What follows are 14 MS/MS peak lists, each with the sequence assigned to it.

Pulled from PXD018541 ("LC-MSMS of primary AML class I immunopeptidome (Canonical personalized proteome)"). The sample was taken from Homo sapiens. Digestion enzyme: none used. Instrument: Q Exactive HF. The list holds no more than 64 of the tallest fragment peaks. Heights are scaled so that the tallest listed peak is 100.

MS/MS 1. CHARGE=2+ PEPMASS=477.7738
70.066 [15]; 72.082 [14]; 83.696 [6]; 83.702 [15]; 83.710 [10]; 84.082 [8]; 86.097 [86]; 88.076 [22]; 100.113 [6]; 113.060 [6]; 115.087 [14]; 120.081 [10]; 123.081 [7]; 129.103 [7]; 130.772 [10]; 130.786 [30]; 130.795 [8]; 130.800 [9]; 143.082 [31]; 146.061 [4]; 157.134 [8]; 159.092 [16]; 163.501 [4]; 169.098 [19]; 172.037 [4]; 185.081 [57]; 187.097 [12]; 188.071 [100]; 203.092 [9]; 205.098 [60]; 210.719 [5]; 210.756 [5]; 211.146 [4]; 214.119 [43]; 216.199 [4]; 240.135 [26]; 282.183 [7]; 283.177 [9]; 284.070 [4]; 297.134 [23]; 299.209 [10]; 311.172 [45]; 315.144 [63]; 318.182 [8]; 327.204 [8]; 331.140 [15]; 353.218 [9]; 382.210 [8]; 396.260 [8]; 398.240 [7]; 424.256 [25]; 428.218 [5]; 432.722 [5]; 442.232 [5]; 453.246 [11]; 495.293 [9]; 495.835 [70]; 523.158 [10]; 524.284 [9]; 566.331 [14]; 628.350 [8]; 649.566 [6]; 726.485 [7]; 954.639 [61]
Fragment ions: L/I immonium (86.097); y1 (205.098); internal-PAAA (311.172); b3 (214.119); b2 (143.082); internal-PAA (240.135); b5 (424.256); W immonium (159.092); P immonium (70.066); a2 (115.087); b7 (566.331); a4 (299.209); internal-AALP (353.218); b6 (495.293); a5 (396.260); b4 (327.204); y6 (628.350); y2 (318.182); internal-ALP (282.183)
Peptide candidates:
#1 AAALPAAALW, 99%
Mods: none

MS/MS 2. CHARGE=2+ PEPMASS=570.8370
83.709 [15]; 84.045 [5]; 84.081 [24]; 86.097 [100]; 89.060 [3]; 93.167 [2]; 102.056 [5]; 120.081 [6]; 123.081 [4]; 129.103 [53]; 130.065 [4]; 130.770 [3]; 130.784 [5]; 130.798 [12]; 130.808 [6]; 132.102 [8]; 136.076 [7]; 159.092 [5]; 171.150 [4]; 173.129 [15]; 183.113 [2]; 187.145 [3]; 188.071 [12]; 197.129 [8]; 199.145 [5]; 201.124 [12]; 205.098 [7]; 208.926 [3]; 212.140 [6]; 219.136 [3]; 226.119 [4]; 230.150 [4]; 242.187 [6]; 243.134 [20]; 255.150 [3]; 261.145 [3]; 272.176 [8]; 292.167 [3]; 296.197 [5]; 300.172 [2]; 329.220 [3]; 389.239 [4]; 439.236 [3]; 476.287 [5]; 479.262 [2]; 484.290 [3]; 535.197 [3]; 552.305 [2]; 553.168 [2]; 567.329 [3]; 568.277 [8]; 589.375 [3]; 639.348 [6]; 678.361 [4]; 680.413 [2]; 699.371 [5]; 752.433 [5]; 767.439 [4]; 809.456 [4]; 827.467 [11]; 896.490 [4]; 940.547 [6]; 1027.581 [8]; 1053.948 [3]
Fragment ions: L/I immonium (86.097); K-NH3 immonium (84.081); y2-H2O (243.134); a2 (173.129); b2 (201.124); y6 (827.467); y8 (1027.581); internal-FYKE (568.277); y1 (132.102); Y immonium (136.076); y7 (940.547); F immonium (120.081); internal-LK (242.187); y5 (699.371); b3-H2O (296.197); E immonium (102.056); E-H2O immonium (84.045); b6 (752.433); internal-SLKF (476.287); y3 (389.239); y6-H2O (809.456); internal-KFYK (567.329); y2 (261.145); internal-YK (292.167); internal-SLK (329.220); b5 (589.375); internal-KFY (439.236); b2-H2O (183.113); y4 (552.305)
Peptide candidates:
#1 ISLKFYKEL, 99%
Mods: none

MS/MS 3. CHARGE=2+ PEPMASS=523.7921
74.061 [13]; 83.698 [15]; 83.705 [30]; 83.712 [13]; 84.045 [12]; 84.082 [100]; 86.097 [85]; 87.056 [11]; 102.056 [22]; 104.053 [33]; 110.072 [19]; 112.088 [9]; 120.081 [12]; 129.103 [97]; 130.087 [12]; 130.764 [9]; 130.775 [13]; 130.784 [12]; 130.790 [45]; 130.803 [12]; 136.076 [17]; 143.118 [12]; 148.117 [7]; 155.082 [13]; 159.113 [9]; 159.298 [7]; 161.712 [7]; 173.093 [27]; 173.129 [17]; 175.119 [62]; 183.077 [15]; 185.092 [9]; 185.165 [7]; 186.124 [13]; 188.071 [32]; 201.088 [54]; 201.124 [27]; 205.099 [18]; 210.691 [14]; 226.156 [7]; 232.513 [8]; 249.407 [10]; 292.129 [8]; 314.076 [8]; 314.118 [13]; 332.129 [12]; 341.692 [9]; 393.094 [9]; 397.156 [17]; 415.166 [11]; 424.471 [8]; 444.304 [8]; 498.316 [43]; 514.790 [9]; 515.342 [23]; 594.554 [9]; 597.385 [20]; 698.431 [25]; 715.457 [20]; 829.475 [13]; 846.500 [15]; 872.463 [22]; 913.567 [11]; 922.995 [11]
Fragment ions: L/I immonium (86.097); y1 (175.119); b2 (201.088); y4-NH3 (498.316); M immonium (104.053); internal-TV (201.124); a2 (173.093); y6-NH3 (698.431); y4 (515.342); b8 (872.463); a1 (102.056); y5-NH3 (597.385); y6 (715.457); internal-TV-CO (173.129); b2-H2O (183.077); y7 (846.500); T immonium (74.061); y7-NH3 (829.475); b3-H2O (314.118); b3 (332.129); E-H2O immonium (84.045); b4-H2O (415.166); R-NH3 immonium (112.088); prec-H2O++ (514.790); y3 (444.304)
Peptide candidates:
#1 EAMTVAIRR, 99%
Mods: none

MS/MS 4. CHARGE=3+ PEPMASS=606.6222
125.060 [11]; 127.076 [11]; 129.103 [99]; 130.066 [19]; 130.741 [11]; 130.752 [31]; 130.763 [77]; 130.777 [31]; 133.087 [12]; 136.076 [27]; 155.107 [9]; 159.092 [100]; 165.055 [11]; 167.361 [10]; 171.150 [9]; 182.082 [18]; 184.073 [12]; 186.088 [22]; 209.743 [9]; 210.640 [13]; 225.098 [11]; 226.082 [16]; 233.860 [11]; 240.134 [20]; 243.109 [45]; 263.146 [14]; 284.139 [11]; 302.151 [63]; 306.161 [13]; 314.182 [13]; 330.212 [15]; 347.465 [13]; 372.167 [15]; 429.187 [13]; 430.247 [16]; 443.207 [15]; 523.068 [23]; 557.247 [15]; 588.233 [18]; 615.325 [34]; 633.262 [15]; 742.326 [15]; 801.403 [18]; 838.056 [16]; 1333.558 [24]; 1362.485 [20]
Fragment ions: W immonium (159.092); y2 (302.151); b2 (243.109); y5 (615.325); y6 (801.403); b2-NH3 (226.082); y3 (430.247); b4 (557.247); internal-WGQ (372.167); internal-QWQ (443.207); b6 (742.326); b3 (429.187); internal-GQK (314.182); y2-H2O (284.139); b2-H2O (225.098)
Peptide candidates:
#1 NQWQQGQFWGQKPW, 99%
Mods: none

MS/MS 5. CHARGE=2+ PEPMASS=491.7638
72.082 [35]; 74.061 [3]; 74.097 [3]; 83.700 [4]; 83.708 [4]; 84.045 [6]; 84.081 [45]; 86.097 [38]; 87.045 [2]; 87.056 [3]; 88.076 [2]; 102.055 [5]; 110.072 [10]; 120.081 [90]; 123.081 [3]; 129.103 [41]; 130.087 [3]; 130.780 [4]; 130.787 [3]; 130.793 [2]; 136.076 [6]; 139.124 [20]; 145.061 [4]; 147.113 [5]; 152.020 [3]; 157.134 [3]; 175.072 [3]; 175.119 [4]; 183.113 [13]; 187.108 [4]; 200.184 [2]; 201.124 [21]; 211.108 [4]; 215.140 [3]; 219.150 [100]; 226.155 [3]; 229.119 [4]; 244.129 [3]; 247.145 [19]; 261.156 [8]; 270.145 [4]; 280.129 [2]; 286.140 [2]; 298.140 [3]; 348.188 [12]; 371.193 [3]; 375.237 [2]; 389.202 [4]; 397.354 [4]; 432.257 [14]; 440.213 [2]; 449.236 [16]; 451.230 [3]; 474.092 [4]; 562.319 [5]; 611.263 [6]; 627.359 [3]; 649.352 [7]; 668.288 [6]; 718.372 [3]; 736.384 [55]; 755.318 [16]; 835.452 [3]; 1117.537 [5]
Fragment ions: a2 (219.150); F immonium (120.081); y7 (736.384); K-NH3 immonium (84.081); y1-H2O (129.103); L/I immonium (86.097); V immonium (72.082); internal-SI (201.124); b2 (247.145); y4 (449.236); internal-SI-H2O (183.113); y3 (348.188); y2 (261.156); y6 (649.352); y1 (147.113); y5 (562.319); internal-SSIT (389.202); internal-VS (187.108); y2-NH3 (244.129); T immonium (74.061); y8 (835.452); y7-H2O (718.372); internal-IT (215.140); N immonium (87.056); y1-NH3 (130.087); internal-SS (175.072)
Peptide candidates:
#1 FVSSITSNK, 99%
Mods: none

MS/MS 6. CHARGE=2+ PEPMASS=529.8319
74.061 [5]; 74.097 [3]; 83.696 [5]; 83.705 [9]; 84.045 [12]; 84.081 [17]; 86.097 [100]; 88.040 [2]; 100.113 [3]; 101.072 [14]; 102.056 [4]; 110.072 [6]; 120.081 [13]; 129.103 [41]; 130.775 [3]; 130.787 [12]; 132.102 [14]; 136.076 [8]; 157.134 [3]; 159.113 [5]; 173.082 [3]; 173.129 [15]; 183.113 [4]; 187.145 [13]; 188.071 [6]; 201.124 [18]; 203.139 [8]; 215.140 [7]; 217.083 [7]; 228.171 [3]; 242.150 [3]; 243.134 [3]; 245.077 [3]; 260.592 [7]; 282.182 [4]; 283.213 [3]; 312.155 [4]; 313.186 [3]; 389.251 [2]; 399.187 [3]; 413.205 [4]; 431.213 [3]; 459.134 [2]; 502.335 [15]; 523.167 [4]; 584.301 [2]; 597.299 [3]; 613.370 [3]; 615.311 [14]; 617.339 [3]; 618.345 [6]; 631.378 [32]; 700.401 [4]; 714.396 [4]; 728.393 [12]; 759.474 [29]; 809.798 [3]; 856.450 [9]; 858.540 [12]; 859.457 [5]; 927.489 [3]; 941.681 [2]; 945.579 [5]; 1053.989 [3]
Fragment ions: L/I immonium (86.097); y5 (631.378); y6 (759.474); b2 (201.124); K-NH3 immonium (84.081); a2 (173.129); y4 (502.335); y1 (132.102); y7 (858.540); E-H2O immonium (84.045); y2-H2O (215.140); y8 (945.579); T immonium (74.061); b2-H2O (183.113); b3-H2O (282.182); E immonium (102.056); y5-H2O (613.370); internal-VK (228.171); internal-EL (243.134); y3 (389.251)
Peptide candidates:
#1 ISVKELRTI, 99%
Mods: none

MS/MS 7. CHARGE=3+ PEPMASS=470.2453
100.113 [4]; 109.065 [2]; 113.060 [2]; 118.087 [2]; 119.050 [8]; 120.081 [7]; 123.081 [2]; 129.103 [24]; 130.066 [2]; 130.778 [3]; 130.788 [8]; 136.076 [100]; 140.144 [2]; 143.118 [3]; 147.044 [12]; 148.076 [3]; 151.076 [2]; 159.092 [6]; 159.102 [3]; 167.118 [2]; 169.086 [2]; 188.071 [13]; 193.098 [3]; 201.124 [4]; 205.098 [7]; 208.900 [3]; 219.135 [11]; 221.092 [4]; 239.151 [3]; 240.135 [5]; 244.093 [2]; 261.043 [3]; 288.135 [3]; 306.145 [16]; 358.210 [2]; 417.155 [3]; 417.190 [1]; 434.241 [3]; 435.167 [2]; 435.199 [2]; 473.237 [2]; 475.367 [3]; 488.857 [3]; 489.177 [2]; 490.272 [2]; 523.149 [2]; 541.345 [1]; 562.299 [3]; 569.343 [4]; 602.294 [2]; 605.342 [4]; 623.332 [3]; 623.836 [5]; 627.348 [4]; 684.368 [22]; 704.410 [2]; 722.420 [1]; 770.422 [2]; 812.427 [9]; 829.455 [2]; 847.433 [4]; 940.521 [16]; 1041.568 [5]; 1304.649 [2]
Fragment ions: Y immonium (136.076); y2 (306.145); y1 (205.098); W immonium (159.092); b7 (847.433); b2 (221.092); y3 (434.241); a2 (193.098); y4 (562.299); y10++ (623.332); y2-H2O (288.135); b4 (490.272); internal-DQKT (473.237); internal-QKT (358.210); b5-NH3 (602.294)
Peptide candidates:
#1 YGIRELDQKTW, 99%
Mods: none

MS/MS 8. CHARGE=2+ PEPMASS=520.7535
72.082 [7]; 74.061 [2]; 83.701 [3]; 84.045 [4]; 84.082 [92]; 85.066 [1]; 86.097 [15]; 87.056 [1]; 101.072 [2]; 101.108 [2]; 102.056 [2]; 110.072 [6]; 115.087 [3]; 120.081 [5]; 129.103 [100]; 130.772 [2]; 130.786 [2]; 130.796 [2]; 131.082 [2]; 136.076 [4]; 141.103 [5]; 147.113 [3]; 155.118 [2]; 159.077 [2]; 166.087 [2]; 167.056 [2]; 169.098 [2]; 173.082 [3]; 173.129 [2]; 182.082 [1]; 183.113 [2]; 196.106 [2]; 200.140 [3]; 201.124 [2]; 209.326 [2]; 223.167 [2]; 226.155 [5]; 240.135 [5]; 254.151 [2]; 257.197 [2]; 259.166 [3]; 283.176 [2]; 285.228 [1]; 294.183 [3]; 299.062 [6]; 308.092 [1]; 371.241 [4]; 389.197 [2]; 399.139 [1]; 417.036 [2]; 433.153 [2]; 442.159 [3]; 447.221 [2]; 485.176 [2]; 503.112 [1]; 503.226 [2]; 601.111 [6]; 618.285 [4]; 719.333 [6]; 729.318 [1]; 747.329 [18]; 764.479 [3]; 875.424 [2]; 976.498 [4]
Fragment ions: K-NH3 immonium (84.082); b7 (747.329); a7 (719.333); F immonium (120.081); b6 (618.285); E-H2O immonium (84.045); y2 (294.183); y1 (166.087); T immonium (74.061); K immonium (101.108); E immonium (102.056); b8 (875.424); b7-H2O (729.318)
Peptide candidates:
#1 GSRETSEKF, 90%
Mods: none

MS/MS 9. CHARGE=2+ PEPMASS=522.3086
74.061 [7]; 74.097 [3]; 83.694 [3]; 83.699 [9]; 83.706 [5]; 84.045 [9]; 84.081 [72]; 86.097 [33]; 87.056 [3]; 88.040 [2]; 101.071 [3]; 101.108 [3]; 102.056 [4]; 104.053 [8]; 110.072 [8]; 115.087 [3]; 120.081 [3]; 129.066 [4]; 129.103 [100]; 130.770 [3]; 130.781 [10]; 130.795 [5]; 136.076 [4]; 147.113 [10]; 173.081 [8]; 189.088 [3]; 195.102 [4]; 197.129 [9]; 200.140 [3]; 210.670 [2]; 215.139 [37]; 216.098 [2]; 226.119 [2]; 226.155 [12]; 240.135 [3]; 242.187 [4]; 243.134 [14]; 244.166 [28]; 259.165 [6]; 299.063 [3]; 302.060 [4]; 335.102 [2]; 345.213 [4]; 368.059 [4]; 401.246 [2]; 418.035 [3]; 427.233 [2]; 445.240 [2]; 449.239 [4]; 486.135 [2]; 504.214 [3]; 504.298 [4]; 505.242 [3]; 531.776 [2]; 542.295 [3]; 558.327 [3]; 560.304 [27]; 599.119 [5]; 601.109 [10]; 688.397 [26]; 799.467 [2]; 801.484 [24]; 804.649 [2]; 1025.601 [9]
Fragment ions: y1-H2O (129.103); K-NH3 immonium (84.081); a2 (215.139); L/I immonium (86.097); y2 (244.166); y5 (560.304); y6 (688.397); y7 (801.484); b2 (243.134); y2-H2O (226.155); y1 (147.113); E-H2O immonium (84.045); T immonium (74.061); a1 (102.056); y3 (345.213); y5-H2O (542.295); Q immonium (101.071); K immonium (101.108); internal-KSQT (445.240); y7++ (401.246)
Peptide candidates:
#1 EILKSQTPK, 99%
Mods: none

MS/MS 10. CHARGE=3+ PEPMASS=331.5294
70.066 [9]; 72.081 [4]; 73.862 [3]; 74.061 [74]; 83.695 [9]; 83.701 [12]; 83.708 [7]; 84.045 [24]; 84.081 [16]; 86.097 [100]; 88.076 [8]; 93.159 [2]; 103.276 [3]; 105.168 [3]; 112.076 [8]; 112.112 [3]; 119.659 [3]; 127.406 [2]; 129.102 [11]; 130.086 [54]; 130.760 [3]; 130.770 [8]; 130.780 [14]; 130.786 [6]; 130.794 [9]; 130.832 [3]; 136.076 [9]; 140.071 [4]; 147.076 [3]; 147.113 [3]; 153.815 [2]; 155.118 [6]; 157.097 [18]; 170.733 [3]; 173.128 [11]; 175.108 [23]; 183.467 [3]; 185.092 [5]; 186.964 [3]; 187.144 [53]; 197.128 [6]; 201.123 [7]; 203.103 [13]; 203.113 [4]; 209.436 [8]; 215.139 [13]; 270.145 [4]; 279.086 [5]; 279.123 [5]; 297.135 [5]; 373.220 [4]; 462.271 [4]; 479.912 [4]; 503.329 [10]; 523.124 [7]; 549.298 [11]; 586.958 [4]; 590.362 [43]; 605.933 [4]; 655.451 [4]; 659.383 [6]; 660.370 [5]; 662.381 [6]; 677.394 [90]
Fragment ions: L/I immonium (86.097); y6 (677.394); y1++ (74.061); y1-NH3 (130.086); internal-TL-CO (187.144); y5 (590.362); a2 (175.108); K-NH3 immonium (84.081); internal-TL (215.139); b2 (203.103); internal-LS-CO (173.128); y1-H2O (129.102); y4 (503.329); internal-LS (201.123); y6-H2O (659.383); internal-TL-H2O (197.128); b2-H2O (185.092); y6-NH3 (660.370); y3-NH3 (373.220); y1 (147.113)
Peptide candidates:
#1 TTLSSIRSK, 99%
Mods: none

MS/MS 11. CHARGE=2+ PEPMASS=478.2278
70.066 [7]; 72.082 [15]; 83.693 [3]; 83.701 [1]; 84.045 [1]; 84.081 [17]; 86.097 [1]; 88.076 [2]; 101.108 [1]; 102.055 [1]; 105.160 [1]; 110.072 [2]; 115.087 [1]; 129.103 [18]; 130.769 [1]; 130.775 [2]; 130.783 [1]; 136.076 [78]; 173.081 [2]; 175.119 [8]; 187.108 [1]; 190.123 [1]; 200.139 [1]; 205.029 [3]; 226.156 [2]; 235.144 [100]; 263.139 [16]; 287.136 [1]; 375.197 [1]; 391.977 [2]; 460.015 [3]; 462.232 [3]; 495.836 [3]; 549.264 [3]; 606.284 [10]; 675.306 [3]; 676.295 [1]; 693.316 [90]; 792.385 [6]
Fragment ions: a2 (235.144); y7 (693.316); Y immonium (136.076); b2 (263.139); V immonium (72.082); y6 (606.284); y1 (175.119); y8 (792.385); y7-H2O (675.306); y5 (549.264); y4 (462.232); y3 (375.197); E-H2O immonium (84.045); internal-VS (187.108); y2-NH3 (287.136); y7-NH3 (676.295); E immonium (102.055)
Peptide candidates:
#1 YVSGSSAER, 99%
Mods: none

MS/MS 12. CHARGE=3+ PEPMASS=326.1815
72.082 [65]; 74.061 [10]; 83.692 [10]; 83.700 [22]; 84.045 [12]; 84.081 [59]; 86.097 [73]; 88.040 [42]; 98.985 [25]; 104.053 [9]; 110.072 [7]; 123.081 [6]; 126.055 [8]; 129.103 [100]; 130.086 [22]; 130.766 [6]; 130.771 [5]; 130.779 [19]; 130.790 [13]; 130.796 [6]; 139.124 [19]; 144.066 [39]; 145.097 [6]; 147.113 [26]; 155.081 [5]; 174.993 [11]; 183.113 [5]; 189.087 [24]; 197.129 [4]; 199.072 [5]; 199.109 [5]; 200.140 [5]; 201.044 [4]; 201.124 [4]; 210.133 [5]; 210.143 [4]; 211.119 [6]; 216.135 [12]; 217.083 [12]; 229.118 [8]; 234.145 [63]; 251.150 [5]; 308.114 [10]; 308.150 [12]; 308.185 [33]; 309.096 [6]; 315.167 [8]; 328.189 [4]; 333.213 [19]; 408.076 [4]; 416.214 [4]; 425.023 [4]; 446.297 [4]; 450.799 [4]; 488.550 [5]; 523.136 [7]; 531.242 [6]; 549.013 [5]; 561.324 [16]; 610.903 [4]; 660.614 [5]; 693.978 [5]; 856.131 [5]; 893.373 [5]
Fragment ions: y1-H2O (129.103); L/I immonium (86.097); V immonium (72.082); y2 (234.145); K-NH3 immonium (84.081); a1 (88.040); y1 (147.113); a2 (189.087); y1-NH3 (130.086); y3 (333.213); y5 (561.324); y2-H2O (216.135); b2 (217.083); y1++ (74.061); internal-AKD (315.167); internal-DL (229.118); b5 (531.242); b2-H2O (199.072); internal-AK (200.140); internal-DLV (328.189); internal-DL-CO (201.124); b4 (416.214); y4 (446.297)
Peptide candidates:
#1 DTAKDLVSK, 99%
Mods: none

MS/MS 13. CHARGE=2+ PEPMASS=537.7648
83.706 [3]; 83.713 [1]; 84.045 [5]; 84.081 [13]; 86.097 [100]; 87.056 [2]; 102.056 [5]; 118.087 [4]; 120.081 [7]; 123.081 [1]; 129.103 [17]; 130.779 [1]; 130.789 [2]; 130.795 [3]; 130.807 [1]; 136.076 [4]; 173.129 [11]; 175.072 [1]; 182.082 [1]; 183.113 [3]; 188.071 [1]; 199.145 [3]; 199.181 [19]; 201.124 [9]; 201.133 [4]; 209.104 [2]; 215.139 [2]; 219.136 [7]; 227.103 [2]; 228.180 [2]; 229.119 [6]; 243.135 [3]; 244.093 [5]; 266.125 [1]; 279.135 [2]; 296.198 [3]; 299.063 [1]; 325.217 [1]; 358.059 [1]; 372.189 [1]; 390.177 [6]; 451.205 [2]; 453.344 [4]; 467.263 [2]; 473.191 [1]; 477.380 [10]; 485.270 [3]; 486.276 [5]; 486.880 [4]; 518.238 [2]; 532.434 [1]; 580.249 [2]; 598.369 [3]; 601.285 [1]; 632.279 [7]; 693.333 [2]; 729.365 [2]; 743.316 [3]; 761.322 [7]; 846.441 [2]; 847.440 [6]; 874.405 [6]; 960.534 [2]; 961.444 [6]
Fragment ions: L/I immonium (86.097); a2 (173.129); b2 (201.124); y7 (761.322); y6 (632.279); y8 (874.405); y9 (961.444); y3 (390.177); internal-EN (244.093); E immonium (102.056); E-H2O immonium (84.045); Y immonium (136.076); b2-H2O (183.113); y7-H2O (743.316); b3-H2O (296.198); internal-LE (243.135); internal-LE-CO (215.139); internal-AH (209.104); y5 (518.238); N immonium (87.056); y1 (182.082); internal-GAH (266.125)
Peptide candidates:
#1 LSLENGAHAY, 99%
Mods: none

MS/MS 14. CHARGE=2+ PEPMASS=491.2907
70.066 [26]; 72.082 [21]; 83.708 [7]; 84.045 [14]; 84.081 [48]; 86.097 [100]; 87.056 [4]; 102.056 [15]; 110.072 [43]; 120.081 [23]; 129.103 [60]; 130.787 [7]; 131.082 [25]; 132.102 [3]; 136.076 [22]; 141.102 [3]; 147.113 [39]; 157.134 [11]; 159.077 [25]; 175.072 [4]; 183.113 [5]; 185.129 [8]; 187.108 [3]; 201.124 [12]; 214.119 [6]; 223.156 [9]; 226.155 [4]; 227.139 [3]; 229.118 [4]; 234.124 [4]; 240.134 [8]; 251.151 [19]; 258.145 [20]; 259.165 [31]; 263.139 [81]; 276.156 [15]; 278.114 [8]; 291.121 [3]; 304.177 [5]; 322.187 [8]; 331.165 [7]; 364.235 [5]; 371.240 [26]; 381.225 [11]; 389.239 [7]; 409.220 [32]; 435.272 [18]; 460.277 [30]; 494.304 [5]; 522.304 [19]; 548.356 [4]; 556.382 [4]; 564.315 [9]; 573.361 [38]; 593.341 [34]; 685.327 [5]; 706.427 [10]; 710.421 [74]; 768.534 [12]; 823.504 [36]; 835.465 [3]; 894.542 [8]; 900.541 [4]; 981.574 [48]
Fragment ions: L/I immonium (86.097); y6 (710.421); y1-H2O (129.103); K-NH3 immonium (84.081); prec (981.574); H immonium (110.072); y1 (147.113); y5 (573.361); y7 (823.504); b6 (593.341); b4 (409.220); y4 (460.277); b2 (159.077); a2 (131.082); y2-H2O (258.145); internal-LH (251.151); b5 (522.304); internal-ALHI (435.272); E immonium (102.056); y2 (276.156); E-H2O immonium (84.045); a4 (381.225); internal-AL-CO (157.134); b7 (706.427); internal-LH-CO (223.156); internal-AL (185.129); y8 (894.542); internal-ALH (322.187); y3 (389.239); internal-LHI (364.235); b8 (835.465)
Peptide candidates:
#1 SALHIAIEK, 99%
Mods: none